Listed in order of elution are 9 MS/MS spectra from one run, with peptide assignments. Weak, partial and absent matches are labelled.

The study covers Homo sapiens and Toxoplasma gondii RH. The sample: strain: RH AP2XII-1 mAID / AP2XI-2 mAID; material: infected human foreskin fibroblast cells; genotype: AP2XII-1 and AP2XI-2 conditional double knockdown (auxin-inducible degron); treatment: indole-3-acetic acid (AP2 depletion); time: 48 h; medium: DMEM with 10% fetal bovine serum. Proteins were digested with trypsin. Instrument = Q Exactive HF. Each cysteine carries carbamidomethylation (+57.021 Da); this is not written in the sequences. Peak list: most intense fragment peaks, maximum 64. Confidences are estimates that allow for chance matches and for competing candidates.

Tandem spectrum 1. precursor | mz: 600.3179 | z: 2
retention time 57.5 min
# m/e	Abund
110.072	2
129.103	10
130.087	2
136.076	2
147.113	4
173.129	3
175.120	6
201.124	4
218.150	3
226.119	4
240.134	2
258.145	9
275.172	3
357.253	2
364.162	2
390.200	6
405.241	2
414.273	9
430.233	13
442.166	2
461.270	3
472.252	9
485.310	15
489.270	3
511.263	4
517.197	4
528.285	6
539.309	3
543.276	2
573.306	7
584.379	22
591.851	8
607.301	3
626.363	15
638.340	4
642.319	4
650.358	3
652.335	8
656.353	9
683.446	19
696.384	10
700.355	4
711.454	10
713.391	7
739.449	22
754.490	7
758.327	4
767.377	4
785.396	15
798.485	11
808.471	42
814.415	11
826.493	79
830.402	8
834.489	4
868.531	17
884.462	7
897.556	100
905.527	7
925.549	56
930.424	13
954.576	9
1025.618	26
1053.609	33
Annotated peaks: 129.10: y1-18; 130.09: y1-17; 147.11: y1; 357.25: y3; 414.27: y4; 485.31: y5; 517.20: b5; 584.38: y6; 683.45: y7; 754.49: y8; 868.53: y9
ID: DSENAVVAGPLK [high]
Probable second peptide in the scan: LRGEGILSVQK [z=2] - 275.17: y2; 461.27: y4; 626.36: b6; 739.45: b7; 925.55: b9; 1053.61: b10

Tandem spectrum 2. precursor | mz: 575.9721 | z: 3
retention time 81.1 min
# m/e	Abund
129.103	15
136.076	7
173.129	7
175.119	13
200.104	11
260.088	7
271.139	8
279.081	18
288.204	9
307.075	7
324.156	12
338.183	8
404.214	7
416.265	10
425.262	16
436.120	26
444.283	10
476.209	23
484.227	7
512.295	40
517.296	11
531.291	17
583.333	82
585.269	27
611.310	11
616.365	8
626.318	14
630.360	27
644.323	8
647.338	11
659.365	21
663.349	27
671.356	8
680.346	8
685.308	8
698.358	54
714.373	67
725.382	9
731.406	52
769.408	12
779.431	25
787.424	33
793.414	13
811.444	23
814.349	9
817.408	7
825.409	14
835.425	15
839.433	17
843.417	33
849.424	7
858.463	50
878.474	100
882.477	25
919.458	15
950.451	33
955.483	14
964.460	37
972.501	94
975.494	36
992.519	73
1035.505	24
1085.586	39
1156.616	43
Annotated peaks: 136.08: Imm-Y; 175.12: y1; 200.10: b2; 288.20: y2; 425.26: y3; 659.37: y5; 714.37: y13(2+); 787.42: y6; 858.46: y7; 955.48: y8-17; 972.50: y8; 1085.59: y9; 1156.62: y10
ID: AQVAAEALNAQYAHLR [very high]

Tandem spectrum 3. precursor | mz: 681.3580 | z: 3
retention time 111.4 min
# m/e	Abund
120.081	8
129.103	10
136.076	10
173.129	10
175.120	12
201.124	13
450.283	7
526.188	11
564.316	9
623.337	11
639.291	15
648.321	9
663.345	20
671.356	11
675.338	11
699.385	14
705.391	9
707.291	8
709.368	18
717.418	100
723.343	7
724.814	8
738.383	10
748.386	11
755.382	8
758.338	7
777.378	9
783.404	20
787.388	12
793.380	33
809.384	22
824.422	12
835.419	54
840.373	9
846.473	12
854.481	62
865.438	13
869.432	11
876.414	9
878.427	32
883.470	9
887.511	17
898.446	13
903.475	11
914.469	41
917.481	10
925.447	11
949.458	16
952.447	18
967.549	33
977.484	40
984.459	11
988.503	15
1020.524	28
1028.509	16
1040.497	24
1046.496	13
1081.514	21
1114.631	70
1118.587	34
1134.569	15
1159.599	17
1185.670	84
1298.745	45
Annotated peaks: 120.08: Imm-F; 129.10: y1-18; 173.13: a2; 201.12: b2; 705.39: y13-17(2+); 717.42: y7; 840.37: b8-17; 854.48: y8; 967.55: y9; 1114.63: y10; 1185.67: y11; 1298.75: y12
ID: VTEDGNQLAFIHPTSTLAK [high]

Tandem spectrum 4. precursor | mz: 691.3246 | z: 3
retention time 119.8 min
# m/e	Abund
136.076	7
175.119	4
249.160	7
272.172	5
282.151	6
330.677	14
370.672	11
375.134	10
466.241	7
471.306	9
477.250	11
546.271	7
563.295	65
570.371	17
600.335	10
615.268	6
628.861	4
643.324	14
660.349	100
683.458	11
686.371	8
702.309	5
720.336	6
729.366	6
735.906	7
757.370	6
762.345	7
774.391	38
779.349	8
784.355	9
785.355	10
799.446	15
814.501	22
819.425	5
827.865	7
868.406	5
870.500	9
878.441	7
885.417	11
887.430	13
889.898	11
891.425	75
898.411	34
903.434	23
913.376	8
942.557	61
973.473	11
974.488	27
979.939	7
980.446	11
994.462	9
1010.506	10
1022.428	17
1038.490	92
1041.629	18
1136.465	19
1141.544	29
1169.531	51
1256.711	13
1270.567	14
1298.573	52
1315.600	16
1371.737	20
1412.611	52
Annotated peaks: 136.08: Imm-Y; 175.12: y1; 249.16: a2; 282.15: y5(2+); 330.68: y6(2+); 375.13: int. MEN; 466.24: y4; 546.27: y5-17; 563.30: y5; 643.32: y6-17; 660.35: y6; 757.37: y7-17; 774.39: y7; 784.36: y13(2+); 885.42: y8-18; 889.90: y15-17(2+); 891.43: b7; 898.41: y15(2+); 903.43: y8; 979.94: y16(2+); 980.45: y16(2+)+i; 1038.49: b8; 1141.54: a9; 1169.53: b9; 1298.57: b10; 1412.61: b11
ID: LYIDRDDFMENPPAGYR [very high]

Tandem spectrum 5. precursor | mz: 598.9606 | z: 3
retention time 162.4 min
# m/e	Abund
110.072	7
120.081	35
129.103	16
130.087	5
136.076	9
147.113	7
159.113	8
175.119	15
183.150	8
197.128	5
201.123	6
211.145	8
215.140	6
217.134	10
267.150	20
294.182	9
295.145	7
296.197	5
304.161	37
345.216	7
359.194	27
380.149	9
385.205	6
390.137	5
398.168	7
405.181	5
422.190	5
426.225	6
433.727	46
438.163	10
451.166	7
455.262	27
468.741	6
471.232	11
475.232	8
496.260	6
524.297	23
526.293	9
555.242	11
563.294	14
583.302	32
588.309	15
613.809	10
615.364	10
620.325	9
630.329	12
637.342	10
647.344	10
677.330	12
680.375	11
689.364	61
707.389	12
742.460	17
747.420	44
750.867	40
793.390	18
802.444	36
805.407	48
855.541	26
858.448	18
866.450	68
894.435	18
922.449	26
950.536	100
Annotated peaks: 120.08: Imm-F; 175.12: y1; 267.15: a2; 294.18: int. VPP; 295.15: b2; 304.16: y2; 385.21: y6(2+); 433.73: y7(2+); 563.29: int. PPPRD; 677.33: y11(2+); 750.87: y12(2+); 866.45: y7
ID: FFFQEMVPPPRDER [high]

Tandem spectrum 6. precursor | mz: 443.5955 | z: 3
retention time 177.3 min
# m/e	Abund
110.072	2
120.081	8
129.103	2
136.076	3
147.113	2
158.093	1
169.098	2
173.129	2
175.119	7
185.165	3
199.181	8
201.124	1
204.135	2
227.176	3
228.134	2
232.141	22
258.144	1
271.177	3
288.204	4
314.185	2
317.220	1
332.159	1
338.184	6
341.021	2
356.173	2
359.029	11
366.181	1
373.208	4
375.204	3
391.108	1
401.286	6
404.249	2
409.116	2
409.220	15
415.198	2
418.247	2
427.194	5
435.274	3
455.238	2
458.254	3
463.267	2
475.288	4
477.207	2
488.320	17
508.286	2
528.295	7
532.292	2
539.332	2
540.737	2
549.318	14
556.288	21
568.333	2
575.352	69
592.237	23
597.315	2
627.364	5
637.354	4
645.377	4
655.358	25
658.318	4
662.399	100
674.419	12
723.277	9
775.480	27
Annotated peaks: 110.07: Imm-H; 120.08: Imm-F; 158.09: y1-17; 173.13: a2; 175.12: y1; 201.12: b2; 271.18: y2-17; 288.20: y2; 338.18: b3; 356.17: int. HAF; 373.21: int. VVSS; 401.29: y3; 409.22: b4; 455.24: int. HAFV; 488.32: y4; 528.30: a5; 556.29: b5; 575.35: y5; 627.36: a6; 637.35: b6-18; 655.36: b6; 674.42: y6
ID: SLHAFVVSSLLR [very high]

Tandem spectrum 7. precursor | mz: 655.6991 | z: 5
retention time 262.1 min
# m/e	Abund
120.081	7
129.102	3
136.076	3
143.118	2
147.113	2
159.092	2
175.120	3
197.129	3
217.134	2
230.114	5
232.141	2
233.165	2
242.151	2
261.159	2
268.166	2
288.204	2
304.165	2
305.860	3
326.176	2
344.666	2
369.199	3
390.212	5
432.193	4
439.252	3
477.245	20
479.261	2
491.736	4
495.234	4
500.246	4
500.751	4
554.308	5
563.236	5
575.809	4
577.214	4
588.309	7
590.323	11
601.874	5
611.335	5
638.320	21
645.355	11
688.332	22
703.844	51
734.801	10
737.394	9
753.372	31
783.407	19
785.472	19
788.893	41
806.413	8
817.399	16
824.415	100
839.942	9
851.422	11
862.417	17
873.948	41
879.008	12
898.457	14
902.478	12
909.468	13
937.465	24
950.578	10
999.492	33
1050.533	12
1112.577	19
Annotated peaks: 136.08: Imm-Y; 175.12: y1; 230.11: b2; 232.14: y2; 242.15: int. AVA; 369.20: y3; 432.19: b4; 491.74: y8-17(2+); 500.25: y8(2+); 500.75: y8(2+)+i; 563.24: b5; 611.34: y5; 638.32: y10(2+); 703.84: y11(2+); 753.37: y12(2+); 788.89: y13(2+); 824.42: y14(2+); 873.95: y15(2+); 909.47: y16(2+); 999.49: y8; 1112.58: y9
ID: TQMAMMEM(+15.99)GTEAEAVAAVMYLHNHELHGR [low] / TQMAMM(+15.99)EMGTEAEAVAAVMYLHNHELHGR [low]
The peaks do not settle the modification site.
Probable second peptide in the scan: FAGGDYTTTIEAFISASGR [z=3] - 390.21: y4; 477.25: y5; 590.32: y6; 737.39: y7

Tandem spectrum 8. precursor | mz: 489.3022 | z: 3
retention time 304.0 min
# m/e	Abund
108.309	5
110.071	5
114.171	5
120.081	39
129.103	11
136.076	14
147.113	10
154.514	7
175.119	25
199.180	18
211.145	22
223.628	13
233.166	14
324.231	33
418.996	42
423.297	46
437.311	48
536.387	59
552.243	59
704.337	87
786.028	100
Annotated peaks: 129.10: y1-18; 147.11: y1; 211.15: b2; 324.23: b3; 423.30: int. PLLV; 437.31: b4; 536.39: b5; 704.34: y6
ID: IPLLVILGEEELK [very high]

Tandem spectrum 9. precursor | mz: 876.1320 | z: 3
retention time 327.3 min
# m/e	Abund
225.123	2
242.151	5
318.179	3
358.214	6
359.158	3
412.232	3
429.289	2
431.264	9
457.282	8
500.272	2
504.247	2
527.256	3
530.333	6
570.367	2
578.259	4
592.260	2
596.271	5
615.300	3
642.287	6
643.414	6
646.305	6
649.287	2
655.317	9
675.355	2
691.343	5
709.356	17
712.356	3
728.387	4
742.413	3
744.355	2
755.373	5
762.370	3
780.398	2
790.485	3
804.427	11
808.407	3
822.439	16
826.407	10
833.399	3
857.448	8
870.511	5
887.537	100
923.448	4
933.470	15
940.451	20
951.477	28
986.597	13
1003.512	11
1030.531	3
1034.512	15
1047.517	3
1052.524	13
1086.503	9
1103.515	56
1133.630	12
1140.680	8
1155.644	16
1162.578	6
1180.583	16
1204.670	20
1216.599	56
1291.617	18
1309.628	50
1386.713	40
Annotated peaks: 318.18: y3; 358.21: int. PFL; 359.16: int. ETQ; 431.26: y4; 457.28: int. VPFL; 530.33: y5; 570.37: int. PFLVL; 578.26: b5-18; 596.27: b5; 643.41: y6; 646.31: b11-18(2+); 655.32: b11(2+); 691.34: b6-18; 709.36: b6; 790.49: y7; 804.43: b7-18; 822.44: b7; 870.51: y8-17; 887.54: y8; 933.47: b8-18; 951.48: b8; 986.60: y9; 1034.51: b9-18; 1052.52: b9; 1133.63: y10; 1140.68: y11-64; 1162.58: b10-18; 1180.58: b10; 1204.67: y11; 1291.62: b11-18; 1309.63: b11
ID: EELSHLLETQELAM(+15.99)VPFLVLGNK [very high]